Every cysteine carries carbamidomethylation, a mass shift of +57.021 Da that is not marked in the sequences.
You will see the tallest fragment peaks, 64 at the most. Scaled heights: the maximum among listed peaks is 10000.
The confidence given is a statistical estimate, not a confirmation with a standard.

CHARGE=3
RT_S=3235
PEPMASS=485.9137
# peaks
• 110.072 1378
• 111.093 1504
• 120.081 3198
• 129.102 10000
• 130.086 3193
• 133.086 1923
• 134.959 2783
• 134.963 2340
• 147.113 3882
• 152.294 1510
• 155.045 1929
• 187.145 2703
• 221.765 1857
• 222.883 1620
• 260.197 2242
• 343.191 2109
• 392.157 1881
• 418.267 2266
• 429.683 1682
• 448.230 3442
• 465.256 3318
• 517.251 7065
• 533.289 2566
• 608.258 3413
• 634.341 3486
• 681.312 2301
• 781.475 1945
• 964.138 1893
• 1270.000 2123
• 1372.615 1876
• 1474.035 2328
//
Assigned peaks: 147.113 -> y1+, 260.197 -> y2+, 418.267 -> y4+, 533.289 -> y5+, 634.341 -> y6+, 448.230 -> b4+, 608.258 -> b5+, 129.102 -> y1-H2O+, 130.086 -> y1-NH3+, 120.081 -> immonium F
Peptide: RFSGCTLTDGTLK [0.99]
Modified residues: only the fixed ones; Elemental formula: C61H102N18O21S; Precursor error: +0.3 ppm; Intensity explained: 44%; Bond coverage: 7 of 12; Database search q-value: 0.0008; From protein: Vacuolar protein sorting-associated protein 53 homolog (Vps53, Q8CCB4); Residues: 361-373; Protein's organism: Mus musculus; Observed mass: 1454.719 Da

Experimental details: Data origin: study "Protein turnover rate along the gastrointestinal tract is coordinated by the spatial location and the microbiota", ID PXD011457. Biological source: Mus musculus. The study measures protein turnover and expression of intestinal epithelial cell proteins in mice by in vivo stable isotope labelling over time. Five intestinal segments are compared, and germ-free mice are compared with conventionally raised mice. Sample conditions: fraction: SAX fraction pH 11. Proteins were proteolysed with trypsin. Fragmentation used: HCD.